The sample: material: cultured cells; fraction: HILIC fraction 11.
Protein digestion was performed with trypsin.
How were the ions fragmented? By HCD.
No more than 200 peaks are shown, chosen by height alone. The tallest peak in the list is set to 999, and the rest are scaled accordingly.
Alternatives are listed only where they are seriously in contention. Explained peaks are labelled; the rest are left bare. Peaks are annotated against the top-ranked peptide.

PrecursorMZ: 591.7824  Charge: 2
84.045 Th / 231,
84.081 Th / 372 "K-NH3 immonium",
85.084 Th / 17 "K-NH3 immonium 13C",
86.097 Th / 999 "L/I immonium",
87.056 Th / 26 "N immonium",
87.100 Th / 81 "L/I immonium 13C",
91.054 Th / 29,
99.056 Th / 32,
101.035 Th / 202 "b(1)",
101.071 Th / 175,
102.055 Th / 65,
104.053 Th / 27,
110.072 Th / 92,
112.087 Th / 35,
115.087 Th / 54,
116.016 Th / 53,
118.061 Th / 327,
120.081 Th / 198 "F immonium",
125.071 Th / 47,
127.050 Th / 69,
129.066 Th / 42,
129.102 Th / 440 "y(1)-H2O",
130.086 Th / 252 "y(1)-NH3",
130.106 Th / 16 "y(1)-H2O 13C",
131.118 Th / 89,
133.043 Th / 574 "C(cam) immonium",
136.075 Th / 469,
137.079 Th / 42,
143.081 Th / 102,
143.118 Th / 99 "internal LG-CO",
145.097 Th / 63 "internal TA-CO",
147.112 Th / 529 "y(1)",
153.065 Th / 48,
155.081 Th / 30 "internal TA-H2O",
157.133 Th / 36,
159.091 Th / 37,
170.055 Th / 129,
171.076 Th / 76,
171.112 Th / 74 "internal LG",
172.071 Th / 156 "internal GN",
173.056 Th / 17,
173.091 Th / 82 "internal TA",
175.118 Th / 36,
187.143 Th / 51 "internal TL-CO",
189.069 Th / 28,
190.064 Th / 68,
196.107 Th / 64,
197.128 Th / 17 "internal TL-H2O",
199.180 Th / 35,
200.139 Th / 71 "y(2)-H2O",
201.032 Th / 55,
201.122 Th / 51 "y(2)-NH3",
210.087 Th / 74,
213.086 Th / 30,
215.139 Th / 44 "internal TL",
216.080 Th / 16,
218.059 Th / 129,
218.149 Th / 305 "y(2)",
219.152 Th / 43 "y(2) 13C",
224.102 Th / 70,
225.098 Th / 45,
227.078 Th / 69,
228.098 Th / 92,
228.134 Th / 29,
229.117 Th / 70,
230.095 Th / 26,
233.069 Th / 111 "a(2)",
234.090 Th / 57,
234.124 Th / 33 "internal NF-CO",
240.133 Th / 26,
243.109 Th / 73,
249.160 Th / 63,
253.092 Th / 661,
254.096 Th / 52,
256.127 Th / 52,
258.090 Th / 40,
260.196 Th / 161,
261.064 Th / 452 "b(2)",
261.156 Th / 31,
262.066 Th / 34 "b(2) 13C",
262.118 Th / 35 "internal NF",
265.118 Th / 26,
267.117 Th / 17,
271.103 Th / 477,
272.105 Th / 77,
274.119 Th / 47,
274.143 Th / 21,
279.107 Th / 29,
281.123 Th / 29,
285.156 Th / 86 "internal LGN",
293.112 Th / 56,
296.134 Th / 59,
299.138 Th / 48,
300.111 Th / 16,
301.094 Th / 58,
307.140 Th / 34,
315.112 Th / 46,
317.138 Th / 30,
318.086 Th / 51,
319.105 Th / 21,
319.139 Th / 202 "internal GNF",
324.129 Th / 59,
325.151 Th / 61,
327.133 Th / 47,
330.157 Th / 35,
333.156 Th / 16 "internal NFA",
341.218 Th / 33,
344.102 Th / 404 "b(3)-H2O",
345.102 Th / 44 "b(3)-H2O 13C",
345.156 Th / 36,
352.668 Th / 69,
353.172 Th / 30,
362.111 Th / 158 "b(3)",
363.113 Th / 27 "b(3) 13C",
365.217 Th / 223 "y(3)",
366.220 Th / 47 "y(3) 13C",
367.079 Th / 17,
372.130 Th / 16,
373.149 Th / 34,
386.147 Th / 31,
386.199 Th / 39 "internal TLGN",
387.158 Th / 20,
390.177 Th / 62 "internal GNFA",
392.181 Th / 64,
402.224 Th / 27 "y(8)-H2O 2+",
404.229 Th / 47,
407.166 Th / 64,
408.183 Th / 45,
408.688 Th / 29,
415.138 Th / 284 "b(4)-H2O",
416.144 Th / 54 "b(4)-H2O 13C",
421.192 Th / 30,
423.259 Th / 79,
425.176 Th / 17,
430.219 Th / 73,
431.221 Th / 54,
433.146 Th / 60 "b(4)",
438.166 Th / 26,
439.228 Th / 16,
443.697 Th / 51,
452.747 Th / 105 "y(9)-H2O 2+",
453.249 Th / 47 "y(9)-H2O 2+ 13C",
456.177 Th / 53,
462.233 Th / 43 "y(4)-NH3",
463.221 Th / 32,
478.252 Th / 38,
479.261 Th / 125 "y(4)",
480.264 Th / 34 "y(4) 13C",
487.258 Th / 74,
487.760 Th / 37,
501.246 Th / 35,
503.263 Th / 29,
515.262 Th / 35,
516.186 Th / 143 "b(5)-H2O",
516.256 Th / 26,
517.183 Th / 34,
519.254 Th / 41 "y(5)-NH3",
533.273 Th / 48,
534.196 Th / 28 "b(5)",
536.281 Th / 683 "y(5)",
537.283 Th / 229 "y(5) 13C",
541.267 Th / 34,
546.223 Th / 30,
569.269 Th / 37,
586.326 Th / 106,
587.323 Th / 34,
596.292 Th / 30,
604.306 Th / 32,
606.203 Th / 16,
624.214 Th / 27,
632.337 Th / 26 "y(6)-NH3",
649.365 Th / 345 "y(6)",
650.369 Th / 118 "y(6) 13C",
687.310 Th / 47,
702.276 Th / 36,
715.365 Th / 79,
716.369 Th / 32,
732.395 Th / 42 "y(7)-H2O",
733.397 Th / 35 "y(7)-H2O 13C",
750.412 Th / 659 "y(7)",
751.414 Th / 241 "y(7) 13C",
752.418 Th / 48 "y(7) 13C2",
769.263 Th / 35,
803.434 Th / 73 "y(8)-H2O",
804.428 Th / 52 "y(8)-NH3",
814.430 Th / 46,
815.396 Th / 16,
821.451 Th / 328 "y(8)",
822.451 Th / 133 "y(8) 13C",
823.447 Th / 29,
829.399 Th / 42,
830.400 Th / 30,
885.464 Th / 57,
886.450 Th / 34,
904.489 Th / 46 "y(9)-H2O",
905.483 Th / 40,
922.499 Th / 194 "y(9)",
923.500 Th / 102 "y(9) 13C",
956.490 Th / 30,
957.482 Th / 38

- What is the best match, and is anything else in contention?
  (carb)-GC(cam)TATLGNFAK
Confidence in the match: 99%

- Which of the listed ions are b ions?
  b1, b2, b3, b4 and b5.